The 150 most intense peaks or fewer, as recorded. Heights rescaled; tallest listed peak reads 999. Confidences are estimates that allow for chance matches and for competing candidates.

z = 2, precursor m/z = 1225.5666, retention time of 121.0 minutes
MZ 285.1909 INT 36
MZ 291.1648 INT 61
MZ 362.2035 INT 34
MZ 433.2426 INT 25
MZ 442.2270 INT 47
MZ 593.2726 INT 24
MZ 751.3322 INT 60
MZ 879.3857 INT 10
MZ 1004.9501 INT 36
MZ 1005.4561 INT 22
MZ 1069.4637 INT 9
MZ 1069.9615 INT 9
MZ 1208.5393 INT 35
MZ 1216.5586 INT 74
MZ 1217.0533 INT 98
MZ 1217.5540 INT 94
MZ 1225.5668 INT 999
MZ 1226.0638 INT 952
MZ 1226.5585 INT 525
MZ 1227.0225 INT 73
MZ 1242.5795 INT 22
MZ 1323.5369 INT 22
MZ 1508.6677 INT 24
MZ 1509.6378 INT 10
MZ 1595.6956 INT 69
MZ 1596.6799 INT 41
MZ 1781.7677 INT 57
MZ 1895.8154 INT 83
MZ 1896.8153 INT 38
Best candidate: AAGIEINWSGKDEAEQGTC[Carbamidomethyl]AASGK (99%)
Elemental formula: C101H160N30O39S | Theoretical neutral mass: 2449.1180 Da | Precursor error: +0.3 ppm | Intensity explained: 95% | Protein match: GDP-mannose 4,6-dehydratase (gmd, Q88LX8) | Position in protein: 274-297 | Protein's organism: Pseudomonas putida | Order not shown by the fragments: A1-I4, G10-K11, E13-E15, G17-T18, S22-K24
What each peak is: 291.1648 -> y3 | 362.2035 -> y4 | 433.2426 -> y5 | 442.2270 -> b5 | 593.2726 -> y6 | 751.3322 -> y8 | 879.3857 -> y9 | 1004.9501 -> y19 2+ | 1005.4561 -> y19 2+ iso1 | 1069.4637 -> y20 2+ | 1069.9615 -> y20 2+ iso1 | 1208.5393 -> y12 | 1216.5586 -> precursor-H2O 2+ | 1217.0533 -> precursor-H2O 2+ iso1 | 1217.5540 -> precursor-H2O 2+ iso2 | 1225.5668 -> precursor 2+ | 1226.0638 -> precursor 2+ iso1 | 1226.5585 -> precursor 2+ iso2 | 1323.5369 -> y13 | 1508.6677 -> y15 | 1595.6956 -> y16 | 1781.7677 -> y17 | 1895.8154 -> y18 | 1896.8153 -> y18 iso1

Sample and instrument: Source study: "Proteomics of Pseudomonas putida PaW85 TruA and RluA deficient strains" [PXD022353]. The specimen is from Pseudomonas putida KT2440. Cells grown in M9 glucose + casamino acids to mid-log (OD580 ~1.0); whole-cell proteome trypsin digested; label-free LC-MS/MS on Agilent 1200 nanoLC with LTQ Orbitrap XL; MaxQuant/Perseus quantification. Recorded for this sample: strain: PaW85 (KT2440 isogenic); material: whole cells; genotype: truA deletion; medium: M9 glucose + casamino acids; time: mid-log phase. The protein sample was treated with trypsin for digestion. Acquisition instrument: LTQ Orbitrap XL.